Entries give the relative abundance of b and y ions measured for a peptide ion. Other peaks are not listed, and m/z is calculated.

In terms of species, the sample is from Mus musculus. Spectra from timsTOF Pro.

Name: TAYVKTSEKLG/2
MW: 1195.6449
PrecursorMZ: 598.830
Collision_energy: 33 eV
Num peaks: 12
336.155 70 b3+
435.224 39 b4+
446.261 11 y4+
533.293 23 y5+
563.319 53 b5+
634.341 44 y6+
664.366 26 b6+
762.436 100 y7+
861.504 70 y8+
880.441 49 b8+
1008.536 21 b9+
1024.567 57 y9+

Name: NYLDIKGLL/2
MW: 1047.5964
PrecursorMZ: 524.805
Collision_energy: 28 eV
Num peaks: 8
391.198 54 b3+
430.302 24 y4+
506.225 54 b4+
543.386 38 y5+
619.309 35 b5+
658.413 100 y6+
771.497 53 y7+
917.509 38 b8+

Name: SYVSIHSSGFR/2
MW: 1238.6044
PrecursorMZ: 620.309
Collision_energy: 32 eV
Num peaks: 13
350.171 39 b3+
379.209 45 y3+
437.203 60 b4+
466.241 39 y4+
550.287 37 b5+
553.273 98 y5+
687.346 21 b6+
690.332 100 y6+
774.378 20 b7+
803.416 67 y7+
861.410 23 b8+
890.448 89 y8+
989.516 64 y9+

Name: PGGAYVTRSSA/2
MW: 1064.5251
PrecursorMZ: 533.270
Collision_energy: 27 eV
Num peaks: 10
420.220 42 y4+
446.203 77 b5+
521.268 32 y5+
545.272 38 b6+
620.336 100 y6+
646.320 51 b7+
783.400 83 y7+
854.437 26 y8+
911.458 41 y9+
968.480 85 y10+

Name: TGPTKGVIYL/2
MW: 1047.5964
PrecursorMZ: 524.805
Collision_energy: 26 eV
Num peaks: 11
295.165 37 y2+
357.177 16 b4+
485.272 17 b5+
542.293 17 b6+
641.362 36 b7+
692.434 9 y6+
754.446 100 b8+
793.482 11 y7+
890.535 21 y8+
917.509 25 b9+
947.556 13 y9+

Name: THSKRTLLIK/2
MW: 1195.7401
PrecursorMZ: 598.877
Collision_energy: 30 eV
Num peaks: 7
711.390 100 b6+
743.514 50 y6+
824.474 23 b7+
871.609 10 y7+
937.558 45 b8+
958.641 78 y8+
1050.642 40 b9+